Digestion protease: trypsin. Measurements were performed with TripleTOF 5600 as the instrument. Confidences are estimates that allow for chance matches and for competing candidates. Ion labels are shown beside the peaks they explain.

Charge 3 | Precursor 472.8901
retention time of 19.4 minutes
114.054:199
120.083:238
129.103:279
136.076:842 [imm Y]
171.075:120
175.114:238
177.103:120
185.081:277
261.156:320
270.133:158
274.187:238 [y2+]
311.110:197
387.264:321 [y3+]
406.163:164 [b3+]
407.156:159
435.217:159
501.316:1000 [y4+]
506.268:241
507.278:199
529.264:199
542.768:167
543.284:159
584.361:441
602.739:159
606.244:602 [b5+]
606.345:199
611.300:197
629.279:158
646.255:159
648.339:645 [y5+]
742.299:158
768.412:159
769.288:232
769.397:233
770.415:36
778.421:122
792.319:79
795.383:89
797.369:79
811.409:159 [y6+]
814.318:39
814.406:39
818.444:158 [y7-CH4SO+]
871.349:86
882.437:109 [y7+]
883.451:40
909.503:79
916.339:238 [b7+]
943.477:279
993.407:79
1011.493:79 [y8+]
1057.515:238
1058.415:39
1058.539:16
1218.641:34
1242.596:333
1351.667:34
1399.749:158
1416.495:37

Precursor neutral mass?
First m/z − 1.00728, then × 3: 1415.648 Da.

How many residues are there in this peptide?
A total of 11 residues.

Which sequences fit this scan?
MHHEAYM(ox)NLVR
Confidence in the match: very high, 99%